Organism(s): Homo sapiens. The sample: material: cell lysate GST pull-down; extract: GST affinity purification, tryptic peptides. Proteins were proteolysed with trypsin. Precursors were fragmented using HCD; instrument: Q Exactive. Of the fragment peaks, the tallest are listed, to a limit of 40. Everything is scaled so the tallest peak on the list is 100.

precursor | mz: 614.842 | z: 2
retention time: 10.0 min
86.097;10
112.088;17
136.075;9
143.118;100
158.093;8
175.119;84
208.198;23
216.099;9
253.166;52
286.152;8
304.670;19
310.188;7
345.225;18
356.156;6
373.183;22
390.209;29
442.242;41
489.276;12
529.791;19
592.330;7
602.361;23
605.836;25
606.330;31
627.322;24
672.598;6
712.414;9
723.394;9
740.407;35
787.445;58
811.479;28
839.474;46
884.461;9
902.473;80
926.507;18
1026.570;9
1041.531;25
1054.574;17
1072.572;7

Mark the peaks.
175.119 = y1 +R | 390.209 = y3 +SQ | 489.276 = y4 +V | 602.361 = y5 +L | 787.445 = y7 +GQ | 902.473 = y8 +D | 529.791 = y9 2+ +R | 442.242 = b3 +(cam)-LRD | 627.322 = b5 +GQ | 740.407 = b6 +L | 839.474 = b7 +V | 926.507 = b8 +S | 1054.574 = b9 +Q | 158.093 = y1-NH3 | 286.152 = y2-NH3 | 373.183 = y3-NH3 | 712.414 = y6-H2O | 884.461 = y8-H2O | 310.188 = b2-NH3 | 143.118 = a1 | 811.479 = a7 | 1026.570 = a9 | 605.836 = prec-H2O 2+ | 606.330 = prec-NH3 2+ | 216.099 = internal SQ | 86.097 = L/I immonium | 112.088 = R-NH3 immonium

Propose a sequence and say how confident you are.
(cam)-LRDGQLVSQR
Estimated probability: 90%

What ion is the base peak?
The ion at m/z 143.118 is a1, corresponding to the first residue (L), charge 1+, minus CO.

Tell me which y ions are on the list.
y1, y3, y4, y5, y7, y8 and y9.

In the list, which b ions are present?
b3, b5, b6, b7, b8 and b9.

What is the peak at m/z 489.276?
The identity of the m/z 489.276 peak is y4: the last 4 residues (VSQR), charge 1+.